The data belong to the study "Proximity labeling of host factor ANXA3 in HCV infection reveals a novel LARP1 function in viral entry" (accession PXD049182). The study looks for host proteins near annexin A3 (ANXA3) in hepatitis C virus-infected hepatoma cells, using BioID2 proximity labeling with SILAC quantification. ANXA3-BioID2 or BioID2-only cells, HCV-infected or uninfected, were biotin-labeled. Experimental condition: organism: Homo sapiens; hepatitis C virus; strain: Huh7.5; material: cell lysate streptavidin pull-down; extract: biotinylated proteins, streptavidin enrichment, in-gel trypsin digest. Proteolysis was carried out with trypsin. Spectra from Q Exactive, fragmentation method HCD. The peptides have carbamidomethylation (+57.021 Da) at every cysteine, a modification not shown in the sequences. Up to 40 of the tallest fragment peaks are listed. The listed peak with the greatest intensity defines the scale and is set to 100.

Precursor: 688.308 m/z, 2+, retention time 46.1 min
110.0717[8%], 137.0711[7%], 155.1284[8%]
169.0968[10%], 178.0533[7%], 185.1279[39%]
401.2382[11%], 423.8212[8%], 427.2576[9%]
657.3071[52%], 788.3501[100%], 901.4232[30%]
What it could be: {"GSTDNLMDDIER(+10)": "90%"}
Mods: a heavy SILAC label on R12; Calculated mass: 1374.5961 Da; Matched intensity: 79%; Bond coverage: 5 of 11; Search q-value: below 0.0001; Protein: T-complex protein 1 subunit theta (CCT8, P50990); Protein positions: 379-390; Measured neutral mass: 1374.601 Da
What each peak is:
110.0717[8%] n/a, 137.0711[7%] n/a, 155.1284[8%] n/a
169.0968[10%] n/a, 178.0533[7%] n/a, 185.1279[39%] y1
401.2382[11%] n/a, 423.8212[8%] n/a, 427.2576[9%] y3
657.3071[52%] y5, 788.3501[100%] y6, 901.4232[30%] y7